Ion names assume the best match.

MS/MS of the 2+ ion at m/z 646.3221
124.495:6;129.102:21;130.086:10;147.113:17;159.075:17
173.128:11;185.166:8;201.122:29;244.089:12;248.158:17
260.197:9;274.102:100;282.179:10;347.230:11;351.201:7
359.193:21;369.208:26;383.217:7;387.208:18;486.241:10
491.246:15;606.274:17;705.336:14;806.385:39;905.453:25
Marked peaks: 147.11 is y1, 248.16 is y2, 491.25 is y4, 606.27 is y5, 705.34 is y6, 806.39 is y7, 905.45 is y8, 159.08 is b2, 274.10 is b3, 129.10 is y1-H2O, 130.09 is y1-NH3, 173.13 is int. VT-CO, 201.12 is int. VT, 244.09 is int. DQ
Candidate sequences:
* TGDIVTVDQDTK (confident, 99%)
Modified residues: none
Molecular formula: C53H90N14O23
Precursor mass error: -0.5 ppm
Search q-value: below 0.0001
Protein match: Dihydroxy-acid dehydratase (ilvD, Q04I44)
Location: 500-511
Precursor neutral mass: 1290.630 Da

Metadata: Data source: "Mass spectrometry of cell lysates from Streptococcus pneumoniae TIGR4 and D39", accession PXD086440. The study's record names Streptococcus pneumoniae TIGR4 and Streptococcus pneumoniae D39. For digestion, trypsin was used. Instrument used: Q Exactive HF.